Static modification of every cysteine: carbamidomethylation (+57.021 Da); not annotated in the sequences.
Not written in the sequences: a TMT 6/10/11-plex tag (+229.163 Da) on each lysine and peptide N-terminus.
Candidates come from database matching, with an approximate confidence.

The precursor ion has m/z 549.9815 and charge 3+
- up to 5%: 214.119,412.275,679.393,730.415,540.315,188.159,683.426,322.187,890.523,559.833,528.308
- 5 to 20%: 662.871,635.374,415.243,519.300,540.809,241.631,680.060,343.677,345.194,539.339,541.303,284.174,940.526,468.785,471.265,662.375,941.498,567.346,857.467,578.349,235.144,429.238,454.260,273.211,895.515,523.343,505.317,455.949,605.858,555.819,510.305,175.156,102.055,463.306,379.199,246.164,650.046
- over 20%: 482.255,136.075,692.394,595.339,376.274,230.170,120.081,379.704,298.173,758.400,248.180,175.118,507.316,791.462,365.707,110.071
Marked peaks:
  482.255 b2
  136.075 imm(Y)
  692.394 y5
  595.339 b3
  376.274 y1
  230.170 whole tag
  379.704 b4²⁺
  298.173 b3²⁺
  758.400 b4
  507.316 y2
  791.462 y6
  110.071 imm(H)
  635.374 y4
  241.631 b2²⁺
  345.194 b1
  567.346 a3
  857.467 b5
  578.349 y3
  429.238 b5²⁺
  454.260 a2
  214.119 int. VGG
  890.523 y7
Best match: DHIYVVGGAMK
Chance of being right: 99%
Mods: only the fixed ones; Elemental formula: C69[13C]8H124N16[15N]2O19S; Calculated mass: 1646.9220 Da; Mass error: +0.4 ppm; Explained intensity: 63%; Cleavages seen: 10 of 10; Protein: Kelch like family member 6 (KLHL6, F1P3D7); Residues: 505-515; Order taken from the database: none

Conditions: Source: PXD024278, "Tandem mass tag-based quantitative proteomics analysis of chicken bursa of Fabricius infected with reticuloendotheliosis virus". Source species: Gallus gallus. Experimental condition: strain: specific-pathogen-free chicken; material: bursa of Fabricius; fraction: 5. The peptides result from digestion with trypsin. Fragmentation was carried out by HCD, with Q Exactive Plus as the instrument.